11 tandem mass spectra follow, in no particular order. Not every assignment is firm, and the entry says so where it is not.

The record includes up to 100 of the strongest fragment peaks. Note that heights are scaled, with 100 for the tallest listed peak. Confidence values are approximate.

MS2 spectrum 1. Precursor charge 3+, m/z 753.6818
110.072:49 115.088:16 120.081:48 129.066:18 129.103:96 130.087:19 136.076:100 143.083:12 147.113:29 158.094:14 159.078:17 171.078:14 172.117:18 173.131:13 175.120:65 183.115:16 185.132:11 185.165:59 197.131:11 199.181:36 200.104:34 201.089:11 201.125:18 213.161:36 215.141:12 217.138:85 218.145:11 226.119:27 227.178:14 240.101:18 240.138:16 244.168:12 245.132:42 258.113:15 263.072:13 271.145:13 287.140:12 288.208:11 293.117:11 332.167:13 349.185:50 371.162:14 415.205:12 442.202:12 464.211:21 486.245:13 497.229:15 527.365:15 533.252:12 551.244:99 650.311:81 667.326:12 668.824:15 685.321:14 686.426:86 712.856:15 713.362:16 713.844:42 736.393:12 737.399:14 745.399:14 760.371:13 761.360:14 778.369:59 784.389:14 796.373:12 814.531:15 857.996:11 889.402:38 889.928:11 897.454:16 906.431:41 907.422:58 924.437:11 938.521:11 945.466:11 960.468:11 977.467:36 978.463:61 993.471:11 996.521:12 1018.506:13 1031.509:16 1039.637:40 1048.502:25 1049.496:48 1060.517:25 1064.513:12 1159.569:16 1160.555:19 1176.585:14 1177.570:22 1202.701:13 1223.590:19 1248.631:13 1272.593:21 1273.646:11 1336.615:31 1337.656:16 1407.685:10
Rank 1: MLSTAYEQ(deam)SAQAAQQVSDSSR [low]; else MLSTAYEQSAQAAQQVSDSSR isolated at M+1 [very low]; else MLSTAYEQSAQ(deam)AAQQVSDSSR [very low]
Species: Homo sapiens
Annotation, taking the likeliest candidate:
Y immonium	136.076
y1-NH3	158.094
y1	175.120
a2	217.138
b2	245.132
b3	332.167
y3	349.185
b4-H2O	415.205
y4	464.211
b5-H2O	486.245
y5	551.244
y6	650.311
y7	778.369
y8-NH3	889.402
y8	906.431
y9	977.467
y10	1048.502

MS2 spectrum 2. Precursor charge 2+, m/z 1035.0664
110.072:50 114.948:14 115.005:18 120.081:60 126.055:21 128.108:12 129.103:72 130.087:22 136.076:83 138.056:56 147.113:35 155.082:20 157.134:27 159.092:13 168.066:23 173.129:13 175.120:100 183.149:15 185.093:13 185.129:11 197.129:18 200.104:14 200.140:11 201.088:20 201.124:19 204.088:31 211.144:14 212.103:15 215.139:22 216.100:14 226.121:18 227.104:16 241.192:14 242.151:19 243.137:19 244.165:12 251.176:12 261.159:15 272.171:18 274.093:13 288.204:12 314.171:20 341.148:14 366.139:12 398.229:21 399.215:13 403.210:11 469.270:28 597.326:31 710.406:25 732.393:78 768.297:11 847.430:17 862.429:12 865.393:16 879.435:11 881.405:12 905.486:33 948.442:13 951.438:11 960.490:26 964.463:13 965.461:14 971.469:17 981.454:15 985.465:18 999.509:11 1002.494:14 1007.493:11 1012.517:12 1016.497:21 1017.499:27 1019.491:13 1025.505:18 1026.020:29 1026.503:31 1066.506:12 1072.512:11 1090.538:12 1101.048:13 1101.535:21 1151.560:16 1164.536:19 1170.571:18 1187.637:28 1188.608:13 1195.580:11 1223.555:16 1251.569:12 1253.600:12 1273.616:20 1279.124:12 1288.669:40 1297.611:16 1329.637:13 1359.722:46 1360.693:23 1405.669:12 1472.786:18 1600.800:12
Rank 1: (ac)-LLEAQIATGGIIDPVHSHR [high]
Elemental formula: C91H149N27O28 | Share of listed intensity explained: 28%
Annotation:
H immonium	110.072
a1	128.108
y1	175.120
internal-TGG	216.100
a2	241.192
b2-H2O	251.176
internal-LEA	314.171
b3	398.229
y3	399.215
b4	469.270
b5	597.326
b6	710.406
y6	732.393
y7	847.430
y8	960.490
y11	1187.637
y12	1288.669
y13	1359.722
y14	1472.786

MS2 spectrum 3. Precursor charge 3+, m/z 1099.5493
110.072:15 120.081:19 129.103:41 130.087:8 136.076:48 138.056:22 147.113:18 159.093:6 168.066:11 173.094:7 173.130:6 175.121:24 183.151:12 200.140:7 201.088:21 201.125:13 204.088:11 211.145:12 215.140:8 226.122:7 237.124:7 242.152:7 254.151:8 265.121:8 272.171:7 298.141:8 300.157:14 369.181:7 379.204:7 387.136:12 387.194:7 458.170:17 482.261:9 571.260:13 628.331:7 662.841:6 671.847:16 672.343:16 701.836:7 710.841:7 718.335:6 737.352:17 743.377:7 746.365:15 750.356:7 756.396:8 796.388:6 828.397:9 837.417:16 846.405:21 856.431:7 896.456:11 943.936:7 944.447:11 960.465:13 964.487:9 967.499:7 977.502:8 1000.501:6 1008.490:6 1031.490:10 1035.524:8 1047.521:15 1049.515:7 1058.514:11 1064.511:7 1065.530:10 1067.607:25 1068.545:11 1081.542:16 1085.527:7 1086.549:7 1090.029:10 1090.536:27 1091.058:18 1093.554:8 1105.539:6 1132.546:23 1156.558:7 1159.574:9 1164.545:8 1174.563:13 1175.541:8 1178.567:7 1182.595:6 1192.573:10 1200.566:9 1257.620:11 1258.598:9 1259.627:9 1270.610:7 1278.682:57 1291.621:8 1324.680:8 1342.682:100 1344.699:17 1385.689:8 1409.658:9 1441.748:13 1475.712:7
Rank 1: AEVSIQNNKDGTYAVTYVPLTAGM(ox)YTLTMK isolated at M+1 [very high]
Elemental formula: C145H231N35O48S2 | Share of listed intensity explained: 60% | Species: Homo sapiens
Annotation:
y1-H2O	129.103
y1-NH3	130.087
Y immonium	136.076
y1	147.113
a2	173.094
internal-SI-CO	173.130
internal-PL-CO	183.151
b2	201.088
internal-SI	201.125
internal-PL	211.145
internal-LT	215.140
internal-TY-CO	237.124
internal-IQ	242.152
internal-TY	265.121
b3	300.157
b4-H2O	369.181
y3	379.204
b4	387.194
b5-H2O	482.261
b6	628.331
y12-H2O 2+	662.841
y12 2+	671.847
y12 2+ iso1	672.343
b13-H2O 2+	701.836
b13 2+	710.841
b14-H2O 2+	737.352
b14 2+	746.365
y6	756.396
b16-H2O 2+	837.417
b16 2+	846.405
b8	856.431
y8-CH4SO	896.456
y8	960.465
b9-NH3	967.499
b18 2+	977.502
y9	1031.490
y10-CH4SO	1068.545
b10-H2O	1081.542
y20-H2O 2+	1090.029
y20-NH3 2+	1090.536
prec-NH3 3+	1093.554
y10	1132.546
b11	1156.558
b22-H2O 2+	1159.574
b12	1257.620
b24 2+	1270.610
y12-CH4SO	1278.682
y12-H2O	1324.680
y12	1342.682
y13	1441.748

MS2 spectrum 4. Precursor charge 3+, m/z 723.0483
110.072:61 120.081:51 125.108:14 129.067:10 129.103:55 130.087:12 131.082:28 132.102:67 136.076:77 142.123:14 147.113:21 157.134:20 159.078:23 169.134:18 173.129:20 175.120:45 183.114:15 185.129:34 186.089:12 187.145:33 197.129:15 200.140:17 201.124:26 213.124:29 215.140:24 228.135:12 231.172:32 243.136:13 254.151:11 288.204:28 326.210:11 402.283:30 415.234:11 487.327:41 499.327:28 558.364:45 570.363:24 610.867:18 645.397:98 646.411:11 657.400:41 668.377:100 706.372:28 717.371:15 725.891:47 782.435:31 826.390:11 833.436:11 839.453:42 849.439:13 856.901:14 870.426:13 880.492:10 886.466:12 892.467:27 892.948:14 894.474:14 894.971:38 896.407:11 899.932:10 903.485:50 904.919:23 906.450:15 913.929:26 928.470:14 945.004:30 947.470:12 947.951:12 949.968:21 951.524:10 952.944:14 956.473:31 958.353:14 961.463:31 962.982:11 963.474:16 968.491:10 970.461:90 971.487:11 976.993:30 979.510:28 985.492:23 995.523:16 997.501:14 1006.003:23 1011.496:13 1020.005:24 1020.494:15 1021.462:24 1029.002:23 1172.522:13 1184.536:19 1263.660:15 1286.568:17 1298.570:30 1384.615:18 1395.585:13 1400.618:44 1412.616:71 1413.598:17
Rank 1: ITM(ox)QNLN(deam)DRLASYLDKVR [low]; else LTM(ox)QNLN(deam)DRLASYLDKVR [low]
Mass alone cannot separate the I and L versions.
Annotation, taking the likeliest candidate:
Y immonium	136.076
y1	175.120
a2	187.145
b2-H2O	197.129
b2	215.140
y3	402.283
y10 2+	610.867
y11 2+	668.377
b6	717.371
y12 2+	725.891
y13 2+	782.435
y14 2+	839.453
y7	880.492
y15-H2O 2+	894.474
y15-NH3 2+	894.971
y15 2+	903.485
y16-CH4SO 2+	945.004
b16 2+	947.470
y8	951.524
y16-NH3 2+	968.491
y16 2+	976.993

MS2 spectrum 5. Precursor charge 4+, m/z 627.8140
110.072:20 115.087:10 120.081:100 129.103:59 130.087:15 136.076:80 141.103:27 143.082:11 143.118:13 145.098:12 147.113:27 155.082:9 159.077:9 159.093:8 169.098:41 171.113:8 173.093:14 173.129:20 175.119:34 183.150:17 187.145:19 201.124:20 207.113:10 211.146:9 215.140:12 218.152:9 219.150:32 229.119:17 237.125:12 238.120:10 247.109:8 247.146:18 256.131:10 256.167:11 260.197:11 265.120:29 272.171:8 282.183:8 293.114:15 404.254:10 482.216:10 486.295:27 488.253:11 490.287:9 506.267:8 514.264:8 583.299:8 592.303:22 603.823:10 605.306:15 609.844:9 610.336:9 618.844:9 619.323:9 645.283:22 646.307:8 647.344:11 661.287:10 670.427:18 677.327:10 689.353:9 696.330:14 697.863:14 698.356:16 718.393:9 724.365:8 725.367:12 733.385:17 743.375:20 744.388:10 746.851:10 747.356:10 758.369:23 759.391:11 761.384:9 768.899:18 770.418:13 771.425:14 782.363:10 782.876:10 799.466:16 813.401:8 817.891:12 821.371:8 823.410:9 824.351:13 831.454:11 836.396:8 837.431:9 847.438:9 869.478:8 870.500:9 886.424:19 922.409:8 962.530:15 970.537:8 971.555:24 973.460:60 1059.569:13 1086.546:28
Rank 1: VFTASPASIAATSFS(ph)EDTLKKEK [moderate]; else VFTASPASIAATSFSEDT(ph)LKKEK [very low]
Too few site-determining ions to place the modification firmly.
Species: Homo sapiens
Annotation, taking the likeliest candidate:
F immonium	120.081
y1-H2O	129.103
y1-NH3	130.087
y1	147.113
a2	219.150
internal-ASP-H2O	238.120
b2	247.146
internal-ASP	256.131
internal-IAA	256.167
y3	404.254
b5-H2O	488.253
b5	506.267
y15 3+	583.299
y10-H3PO4 2+	603.823
y11-H3PO4 2+	647.344
y11 2+	696.330
y12-H3PO4 2+	697.863
y13-H3PO4 2+	733.385
b8-H2O	743.375
y12 2+	746.851
y12 2+ iso1	747.356
b8	761.384
y14-H3PO4 2+	768.899
y13 2+	782.363
y14 2+	817.891
y9-H3PO4	1059.569

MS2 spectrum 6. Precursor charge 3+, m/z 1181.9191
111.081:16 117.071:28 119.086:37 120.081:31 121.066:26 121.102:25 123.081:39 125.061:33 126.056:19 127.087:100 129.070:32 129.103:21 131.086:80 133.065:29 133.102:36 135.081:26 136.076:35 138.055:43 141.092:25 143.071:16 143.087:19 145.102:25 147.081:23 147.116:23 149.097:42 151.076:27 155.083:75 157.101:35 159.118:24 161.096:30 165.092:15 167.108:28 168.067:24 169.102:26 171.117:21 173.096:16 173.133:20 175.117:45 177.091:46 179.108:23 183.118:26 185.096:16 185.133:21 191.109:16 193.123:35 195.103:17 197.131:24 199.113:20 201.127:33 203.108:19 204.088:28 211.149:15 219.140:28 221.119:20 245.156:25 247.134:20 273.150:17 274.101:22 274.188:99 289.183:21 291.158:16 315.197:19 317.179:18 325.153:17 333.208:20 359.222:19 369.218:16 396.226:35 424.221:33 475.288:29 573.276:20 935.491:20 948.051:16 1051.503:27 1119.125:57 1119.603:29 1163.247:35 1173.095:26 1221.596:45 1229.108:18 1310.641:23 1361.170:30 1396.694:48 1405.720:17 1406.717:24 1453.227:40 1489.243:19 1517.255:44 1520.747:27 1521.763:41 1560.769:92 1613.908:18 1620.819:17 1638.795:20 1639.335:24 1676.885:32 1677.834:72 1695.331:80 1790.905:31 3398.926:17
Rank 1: GPP(ox)GVSGALATYAAENSDSFRSELISYLTSPDVR [low]
Annotation:
F immonium	120.081
a2	127.087
Y immonium	136.076
b2	155.083
y1	175.117
y2	274.188
b4	325.153
a5	396.226
b5	424.221
y16 2+	935.491
y22 2+	1229.108
y23 2+	1310.641
y24 2+	1361.170
y25 2+	1396.694
y26 2+	1453.227
y28 2+	1517.255
b30-H2O 2+	1520.747
y29 2+	1560.769
y31 2+	1638.795
y32 2+	1695.331

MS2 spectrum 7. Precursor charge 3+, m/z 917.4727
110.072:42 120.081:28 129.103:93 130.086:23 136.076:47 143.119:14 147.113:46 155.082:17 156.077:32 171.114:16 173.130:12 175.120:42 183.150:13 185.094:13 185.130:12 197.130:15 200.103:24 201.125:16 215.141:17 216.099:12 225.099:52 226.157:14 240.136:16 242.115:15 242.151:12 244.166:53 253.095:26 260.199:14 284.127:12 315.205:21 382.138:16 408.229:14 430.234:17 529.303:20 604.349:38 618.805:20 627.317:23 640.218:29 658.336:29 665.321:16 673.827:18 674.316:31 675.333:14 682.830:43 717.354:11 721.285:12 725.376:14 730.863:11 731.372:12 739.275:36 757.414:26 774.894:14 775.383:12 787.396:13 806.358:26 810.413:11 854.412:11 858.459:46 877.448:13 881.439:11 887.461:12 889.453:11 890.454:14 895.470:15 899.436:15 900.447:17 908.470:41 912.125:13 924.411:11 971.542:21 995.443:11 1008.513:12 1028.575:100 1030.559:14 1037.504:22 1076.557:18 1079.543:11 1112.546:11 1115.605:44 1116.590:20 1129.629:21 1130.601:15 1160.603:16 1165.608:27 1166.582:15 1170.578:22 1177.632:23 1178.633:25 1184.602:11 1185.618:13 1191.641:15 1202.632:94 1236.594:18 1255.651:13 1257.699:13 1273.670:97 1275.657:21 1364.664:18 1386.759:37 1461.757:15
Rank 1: N(deam)HEEEVKGLQAQIASSGLTVEVDAPK [very high]
Elemental formula: C117H192N32O44 | Share of listed intensity explained: 58% | Species: Homo sapiens
Annotation:
H immonium	110.072
y1-H2O	129.103
y1-NH3	130.086
internal-GL-CO	143.119
y1	147.113
internal-GL	171.114
internal-TV-CO	173.130
internal-IA	185.130
internal-LT-H2O	197.130
internal-QA	200.103
internal-TV	201.125
internal-LT	215.141
a2	225.099
y2-H2O	226.157
internal-LQ	242.151
y2	244.166
b2	253.095
internal-DAP	284.127
y3	315.205
b3	382.138
y4	430.234
y5	529.303
b11 2+	618.805
b5	640.218
y6	658.336
b12-H2O 2+	673.827
b12-NH3 2+	674.316
b12 2+	682.830
b6-H2O	721.285
b13-NH3 2+	730.863
y7	757.414
b14 2+	774.894
y8	858.459
b17-H2O 2+	881.439
b8	924.411
y9	971.542
y10	1028.575
b9	1037.504
y11	1115.605
y12-H2O	1184.602
y12-NH3	1185.618
y12	1202.632
b11	1236.594
y13-H2O	1255.651
y13	1273.670
b12	1364.664
y14	1386.759

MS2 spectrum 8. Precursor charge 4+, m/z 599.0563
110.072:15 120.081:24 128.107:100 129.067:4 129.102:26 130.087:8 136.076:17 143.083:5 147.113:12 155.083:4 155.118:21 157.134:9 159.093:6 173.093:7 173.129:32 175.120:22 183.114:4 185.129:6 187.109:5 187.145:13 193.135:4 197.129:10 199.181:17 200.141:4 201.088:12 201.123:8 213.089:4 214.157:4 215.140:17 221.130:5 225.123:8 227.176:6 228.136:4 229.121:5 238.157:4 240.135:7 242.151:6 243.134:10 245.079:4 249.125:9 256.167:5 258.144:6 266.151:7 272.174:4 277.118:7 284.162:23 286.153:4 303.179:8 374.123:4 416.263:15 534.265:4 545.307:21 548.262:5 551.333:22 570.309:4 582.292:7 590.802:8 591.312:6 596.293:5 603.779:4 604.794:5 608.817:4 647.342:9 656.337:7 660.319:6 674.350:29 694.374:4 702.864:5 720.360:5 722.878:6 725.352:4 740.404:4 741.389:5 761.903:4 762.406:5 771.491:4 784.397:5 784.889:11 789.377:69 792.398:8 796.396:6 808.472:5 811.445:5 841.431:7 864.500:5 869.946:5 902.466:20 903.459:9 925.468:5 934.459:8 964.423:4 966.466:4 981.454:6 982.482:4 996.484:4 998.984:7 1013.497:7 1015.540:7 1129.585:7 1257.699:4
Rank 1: (ac)-LQLEETDHQKNLLDEELQR [moderate]
Annotation:
H immonium	110.072
a1	128.107
y1	175.120
a2	256.167
b2-H2O	266.151
b2	284.162
y2-NH3	286.153
y2	303.179
internal-DEE	374.123
y3	416.263
y4	545.307
y5-H2O	656.337
y5	674.350
y12 2+	761.903
y12 2+ iso1	762.406
y6	789.377
y14 2+	869.946
y7	902.466
y15-H2O 2+	925.468
y15 2+	934.459
y16 2+	998.984
y8	1015.540
y9	1129.585
y10	1257.699

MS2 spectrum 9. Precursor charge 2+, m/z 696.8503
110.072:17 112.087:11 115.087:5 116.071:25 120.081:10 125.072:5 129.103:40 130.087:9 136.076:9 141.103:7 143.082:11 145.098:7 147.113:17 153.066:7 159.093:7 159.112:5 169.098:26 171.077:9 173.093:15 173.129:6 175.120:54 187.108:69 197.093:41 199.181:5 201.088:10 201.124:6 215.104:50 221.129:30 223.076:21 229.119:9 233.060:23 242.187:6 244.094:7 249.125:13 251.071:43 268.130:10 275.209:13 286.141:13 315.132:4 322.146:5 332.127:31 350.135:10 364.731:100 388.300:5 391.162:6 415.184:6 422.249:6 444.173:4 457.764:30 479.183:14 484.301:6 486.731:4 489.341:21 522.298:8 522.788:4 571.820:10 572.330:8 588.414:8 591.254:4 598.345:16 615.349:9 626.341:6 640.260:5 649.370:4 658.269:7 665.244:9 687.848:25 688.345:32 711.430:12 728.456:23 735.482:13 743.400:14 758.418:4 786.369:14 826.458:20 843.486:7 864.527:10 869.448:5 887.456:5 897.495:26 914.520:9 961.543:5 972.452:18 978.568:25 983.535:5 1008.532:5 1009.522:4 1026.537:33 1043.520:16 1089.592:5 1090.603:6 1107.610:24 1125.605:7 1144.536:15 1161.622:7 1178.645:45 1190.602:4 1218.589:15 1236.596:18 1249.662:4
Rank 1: M(diox)SVEADINGLRR [high]
Elemental formula: C55H97N19O21S | Share of listed intensity explained: 40%
Annotation:
R-NH3 immonium	112.087
y1	175.120
a2	223.076
b2-H2O	233.060
b2	251.071
a3	322.146
b3-H2O	332.127
y6 2+	364.731
internal-VEAD	415.184
y7 2+	422.249
y8 2+	457.764
b4	479.183
y4-NH3	484.301
y10 2+	571.820
y5-NH3	598.345
b6	665.244
prec-H2O 2+	687.848
prec-NH3 2+	688.345
y6-NH3	711.430
y6	728.456
y7-NH3	826.458
y7	843.486
y8-NH3	897.495
y8	914.520
y9-NH3	1026.537
y10-NH3	1125.605
b11	1218.589

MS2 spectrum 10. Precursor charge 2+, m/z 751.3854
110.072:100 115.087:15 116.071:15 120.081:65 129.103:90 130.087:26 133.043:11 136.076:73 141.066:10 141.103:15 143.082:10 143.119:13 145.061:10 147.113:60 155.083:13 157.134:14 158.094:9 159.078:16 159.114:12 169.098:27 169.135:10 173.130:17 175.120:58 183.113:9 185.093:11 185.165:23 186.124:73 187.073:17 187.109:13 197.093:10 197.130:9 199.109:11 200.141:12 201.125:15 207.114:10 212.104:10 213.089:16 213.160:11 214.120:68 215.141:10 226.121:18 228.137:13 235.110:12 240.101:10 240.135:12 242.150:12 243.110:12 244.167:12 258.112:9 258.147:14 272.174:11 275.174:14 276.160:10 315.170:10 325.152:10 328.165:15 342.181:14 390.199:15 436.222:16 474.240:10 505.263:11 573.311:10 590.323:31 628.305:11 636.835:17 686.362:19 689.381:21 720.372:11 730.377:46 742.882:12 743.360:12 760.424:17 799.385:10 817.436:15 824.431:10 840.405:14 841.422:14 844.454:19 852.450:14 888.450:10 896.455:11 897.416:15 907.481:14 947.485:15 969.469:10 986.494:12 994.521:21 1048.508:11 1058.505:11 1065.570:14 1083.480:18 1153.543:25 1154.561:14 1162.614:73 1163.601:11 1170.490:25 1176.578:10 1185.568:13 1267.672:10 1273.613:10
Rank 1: NVNVQNFHISW(ox)K [low]
Annotation:
H immonium	110.072
F immonium	120.081
y1-H2O	129.103
y1-NH3	130.087
y1	147.113
a2	186.124
b2-NH3	197.093
b2	214.120
b3	328.165
internal-NVQ	342.181
y3	436.222
y7 2+	474.240
y5	686.362
prec-NH3 2+	742.882
b7-NH3	799.385
y7	947.485
y8-NH3	1058.505

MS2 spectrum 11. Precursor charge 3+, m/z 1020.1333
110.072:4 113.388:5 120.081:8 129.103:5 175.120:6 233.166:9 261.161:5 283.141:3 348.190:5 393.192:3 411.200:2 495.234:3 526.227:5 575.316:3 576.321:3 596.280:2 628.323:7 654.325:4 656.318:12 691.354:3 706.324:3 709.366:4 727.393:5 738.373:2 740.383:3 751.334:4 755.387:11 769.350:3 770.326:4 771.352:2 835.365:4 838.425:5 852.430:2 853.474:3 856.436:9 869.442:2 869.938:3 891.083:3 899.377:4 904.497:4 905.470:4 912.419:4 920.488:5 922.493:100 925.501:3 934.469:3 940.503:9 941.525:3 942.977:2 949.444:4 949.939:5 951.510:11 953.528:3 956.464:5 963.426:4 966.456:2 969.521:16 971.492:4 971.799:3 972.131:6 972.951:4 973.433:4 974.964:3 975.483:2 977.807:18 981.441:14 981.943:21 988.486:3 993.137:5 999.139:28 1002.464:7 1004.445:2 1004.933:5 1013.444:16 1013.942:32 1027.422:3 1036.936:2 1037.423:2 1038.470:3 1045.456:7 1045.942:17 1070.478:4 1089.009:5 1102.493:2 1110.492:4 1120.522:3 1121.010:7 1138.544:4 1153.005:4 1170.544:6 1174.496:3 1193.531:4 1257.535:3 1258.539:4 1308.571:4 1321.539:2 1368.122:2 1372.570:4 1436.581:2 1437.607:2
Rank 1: FLSNGHVTIPGQQDKDM(ox)FQETM(diox)EAMR [very low]; else FLSNGHVTIPGQQDKDM(ox)FQETMEAM(diox)R [very low]
Too few site-determining ions to place the modification firmly.
Annotation, taking the likeliest candidate:
H immonium	110.072
F immonium	120.081
y1	175.120
a2	233.166
b2	261.161
b3	348.190
a6	628.323
b6	656.318
a7	727.393
b7	755.387
y6	770.326
b8-H2O	838.425
b8	856.436
b16 2+	869.442
b16 2+ iso1	869.938
a9	941.525
b9-H2O	951.510
b9	969.521
y8	1027.422
y17-NH3 2+	1036.936
y9	1174.496
y20-NH3 2+	1193.531
y10-CH4SO	1257.535
y10-CH4SO iso1	1258.539
y10	1321.539
b24-H2O 2+	1368.122

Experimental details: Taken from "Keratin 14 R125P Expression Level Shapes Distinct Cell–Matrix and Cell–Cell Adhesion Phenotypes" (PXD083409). The sample material stems from Homo sapiens. Sample conditions: material: integrin adhesion complexes from keratinocytes; time: 72 h culture; extract: DTBP-crosslinked integrin adhesion complex isolation, in-gel trypsin digestion. Proteins were proteolysed with trypsin. Note that the instrument was Q Exactive HF.